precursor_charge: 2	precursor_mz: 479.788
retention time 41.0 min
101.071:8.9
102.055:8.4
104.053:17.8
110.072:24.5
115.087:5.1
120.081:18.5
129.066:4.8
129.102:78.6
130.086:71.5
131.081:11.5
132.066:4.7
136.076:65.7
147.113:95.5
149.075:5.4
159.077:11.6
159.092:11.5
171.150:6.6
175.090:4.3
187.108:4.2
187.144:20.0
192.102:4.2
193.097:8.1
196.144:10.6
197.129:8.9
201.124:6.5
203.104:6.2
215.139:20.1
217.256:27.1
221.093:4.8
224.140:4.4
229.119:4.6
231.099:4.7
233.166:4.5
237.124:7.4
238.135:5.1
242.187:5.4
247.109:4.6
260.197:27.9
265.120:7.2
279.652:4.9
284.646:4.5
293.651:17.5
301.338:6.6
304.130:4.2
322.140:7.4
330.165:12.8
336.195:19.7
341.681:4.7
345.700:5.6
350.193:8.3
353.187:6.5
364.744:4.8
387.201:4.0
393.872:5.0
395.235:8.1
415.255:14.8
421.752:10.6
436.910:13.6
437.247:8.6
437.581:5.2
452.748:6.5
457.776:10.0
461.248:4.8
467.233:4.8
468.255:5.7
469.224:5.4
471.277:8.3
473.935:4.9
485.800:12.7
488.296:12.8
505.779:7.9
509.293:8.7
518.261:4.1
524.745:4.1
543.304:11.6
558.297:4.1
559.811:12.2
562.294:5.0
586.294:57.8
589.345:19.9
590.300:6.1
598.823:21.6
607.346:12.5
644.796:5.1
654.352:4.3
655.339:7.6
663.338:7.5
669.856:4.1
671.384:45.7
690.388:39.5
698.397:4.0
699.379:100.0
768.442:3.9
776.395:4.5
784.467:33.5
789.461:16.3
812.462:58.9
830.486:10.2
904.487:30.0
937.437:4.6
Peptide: TERAQLLK
Confidence: fairly high
Theoretical neutral mass: 957.5607 Da; Intensity explained: 45%; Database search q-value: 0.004; From protein: Phospholipid-transporting ATPase IA (Atp8a1, P70704); Species: Mus musculus
Ion assignments:
mz,ion
147.113,y1+
260.197,y2+
364.744,y6++
231.099,b2+
387.201,b3+
586.294,b5+
293.651,b5++
699.379,b6+
350.193,b6++
812.462,b7+
129.102,y1-H2O+
130.086,y1-NH3+
242.187,y2-H2O+
284.646,b5-H2O++
341.681,b6-NH3++
203.104,a2+
558.297,a5+
671.384,a6+
784.467,a7+
471.277,prec-NH3++
101.071,imm. Q
102.055,imm. E

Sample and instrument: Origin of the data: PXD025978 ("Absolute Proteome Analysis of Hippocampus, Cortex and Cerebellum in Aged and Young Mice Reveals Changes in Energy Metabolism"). Taxonomy: Mus musculus. Digestion enzyme: trypsin. The instrument in this experiment was Q Exactive HF; ions were fragmented by HCD.